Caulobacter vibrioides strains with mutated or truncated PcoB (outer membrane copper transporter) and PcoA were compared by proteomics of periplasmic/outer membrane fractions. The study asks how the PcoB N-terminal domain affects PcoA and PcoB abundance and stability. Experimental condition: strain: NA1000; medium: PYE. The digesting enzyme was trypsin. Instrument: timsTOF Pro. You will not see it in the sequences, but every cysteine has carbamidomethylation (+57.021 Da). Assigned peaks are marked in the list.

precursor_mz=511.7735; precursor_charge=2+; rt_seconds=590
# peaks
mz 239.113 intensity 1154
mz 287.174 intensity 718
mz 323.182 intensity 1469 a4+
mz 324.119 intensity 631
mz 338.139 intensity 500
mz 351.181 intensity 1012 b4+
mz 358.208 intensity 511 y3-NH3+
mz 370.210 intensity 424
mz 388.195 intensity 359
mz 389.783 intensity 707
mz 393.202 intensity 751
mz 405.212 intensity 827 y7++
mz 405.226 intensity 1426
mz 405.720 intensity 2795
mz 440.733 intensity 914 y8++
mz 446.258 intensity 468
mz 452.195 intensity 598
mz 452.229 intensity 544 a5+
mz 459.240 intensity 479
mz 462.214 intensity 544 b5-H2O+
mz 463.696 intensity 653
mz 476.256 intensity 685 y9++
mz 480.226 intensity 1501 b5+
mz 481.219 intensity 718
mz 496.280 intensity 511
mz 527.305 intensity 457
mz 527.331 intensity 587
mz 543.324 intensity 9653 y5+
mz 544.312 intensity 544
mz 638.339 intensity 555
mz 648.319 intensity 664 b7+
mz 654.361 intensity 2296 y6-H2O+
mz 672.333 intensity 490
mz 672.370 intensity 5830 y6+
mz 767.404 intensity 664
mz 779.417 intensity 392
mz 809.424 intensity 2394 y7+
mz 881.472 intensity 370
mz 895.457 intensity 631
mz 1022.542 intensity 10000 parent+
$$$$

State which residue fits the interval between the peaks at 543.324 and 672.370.
Measured gap 129.046 versus residue mass 129.043: a match to glutamate (E).

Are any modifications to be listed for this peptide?
Nope.

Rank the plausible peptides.
AAAHEPAVTR (firm, 99%)

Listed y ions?
y5, y6, y7, y8 and y9.